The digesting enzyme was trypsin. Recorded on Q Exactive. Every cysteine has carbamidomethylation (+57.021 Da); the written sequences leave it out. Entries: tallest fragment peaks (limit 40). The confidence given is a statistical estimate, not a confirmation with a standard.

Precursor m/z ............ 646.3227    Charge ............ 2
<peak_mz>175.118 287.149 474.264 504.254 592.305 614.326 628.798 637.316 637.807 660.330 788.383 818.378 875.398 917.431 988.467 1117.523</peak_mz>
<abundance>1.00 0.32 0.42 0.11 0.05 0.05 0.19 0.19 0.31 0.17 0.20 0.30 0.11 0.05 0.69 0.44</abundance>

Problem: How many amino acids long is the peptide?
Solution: Residue count: 11.

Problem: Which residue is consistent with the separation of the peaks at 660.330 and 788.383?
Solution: The difference is 128.053, which corresponds to glutamine (Q), residue mass 128.059.

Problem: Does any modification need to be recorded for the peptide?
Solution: None to report.

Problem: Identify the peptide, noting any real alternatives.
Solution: {"FRAEQGEGLER": "very strong, 99%"}

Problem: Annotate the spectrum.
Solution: 175.118 (y_1), 474.264 (y_4), 660.330 (y_6), 788.383 (y_7), 917.431 (y_8), 504.254 (b_4), 818.378 (b_7), 875.398 (b_8), 988.467 (b_9), 1117.523 (b_10), 287.149 (b_2-NH3), 637.316 (p-H2O++), 637.807 (p-NH3++)